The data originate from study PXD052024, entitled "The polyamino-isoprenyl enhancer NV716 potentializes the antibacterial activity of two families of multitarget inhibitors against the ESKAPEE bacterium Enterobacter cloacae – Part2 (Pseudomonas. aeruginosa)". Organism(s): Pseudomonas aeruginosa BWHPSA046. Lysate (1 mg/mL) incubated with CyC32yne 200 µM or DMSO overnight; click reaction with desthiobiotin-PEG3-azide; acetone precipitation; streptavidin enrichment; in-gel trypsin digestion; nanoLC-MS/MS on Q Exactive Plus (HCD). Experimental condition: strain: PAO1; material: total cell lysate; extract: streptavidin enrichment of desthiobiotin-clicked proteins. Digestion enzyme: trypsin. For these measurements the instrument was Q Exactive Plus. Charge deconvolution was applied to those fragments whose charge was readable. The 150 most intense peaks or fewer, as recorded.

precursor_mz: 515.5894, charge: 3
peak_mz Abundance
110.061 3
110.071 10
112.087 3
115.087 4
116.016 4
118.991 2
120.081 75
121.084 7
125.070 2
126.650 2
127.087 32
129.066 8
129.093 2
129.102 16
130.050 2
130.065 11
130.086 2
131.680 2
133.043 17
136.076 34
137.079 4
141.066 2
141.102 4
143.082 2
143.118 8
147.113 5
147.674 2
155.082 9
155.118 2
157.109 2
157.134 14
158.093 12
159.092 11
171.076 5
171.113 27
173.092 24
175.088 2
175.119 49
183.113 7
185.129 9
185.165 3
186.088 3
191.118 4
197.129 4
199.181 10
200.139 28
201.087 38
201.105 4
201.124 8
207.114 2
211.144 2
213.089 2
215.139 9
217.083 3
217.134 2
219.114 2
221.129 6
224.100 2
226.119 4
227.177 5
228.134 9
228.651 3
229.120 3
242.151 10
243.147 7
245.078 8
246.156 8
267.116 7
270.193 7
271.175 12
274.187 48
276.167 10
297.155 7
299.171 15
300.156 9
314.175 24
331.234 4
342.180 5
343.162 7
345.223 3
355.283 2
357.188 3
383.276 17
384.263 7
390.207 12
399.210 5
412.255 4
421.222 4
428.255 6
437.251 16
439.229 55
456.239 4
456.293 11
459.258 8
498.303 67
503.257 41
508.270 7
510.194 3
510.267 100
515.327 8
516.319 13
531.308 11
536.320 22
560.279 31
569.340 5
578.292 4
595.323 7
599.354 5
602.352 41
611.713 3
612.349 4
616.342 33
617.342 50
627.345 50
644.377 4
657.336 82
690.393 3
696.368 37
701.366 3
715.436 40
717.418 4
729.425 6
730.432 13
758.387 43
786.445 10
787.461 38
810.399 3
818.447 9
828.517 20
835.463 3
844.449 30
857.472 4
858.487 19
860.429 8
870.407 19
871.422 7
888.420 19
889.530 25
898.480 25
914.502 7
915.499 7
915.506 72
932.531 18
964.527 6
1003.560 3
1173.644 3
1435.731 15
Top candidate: RLIDEC(+57.02)TFAYTR
Estimated confidence: near certain
Modifications: carbamidomethylation on C6
Chemical formula: C67H105N19O21S
Precursor error: +0.7 ppm
Source protein: UTP--glucose-1-phosphate uridylyltransferase (galU, Q9I291)
Residues: 90-101
Taxon: Pseudomonas aeruginosa
Observed mass: 1543.746 Da
Fragment ions: 175.119 y1, 276.167 y2, 439.229 y3, 510.267 y4, 657.336 y5, 758.387 y6, 270.193 b2, 383.276 b3, 498.303 b4, 627.345 b5, 314.175 b5++, 888.420 b7, 157.109 y1-H2O, 158.093 y1-NH3, 421.222 y3-H2O, 127.087 b2-NH3++, 870.407 b7-H2O, 355.283 a3, 599.354 a5, 860.429 a7, 112.087 imm(R-NH3), 120.081 imm(F), 133.043 imm(C(cam)), 136.076 imm(Y), 121.084 imm(F) M+1, 137.079 imm(Y) M+1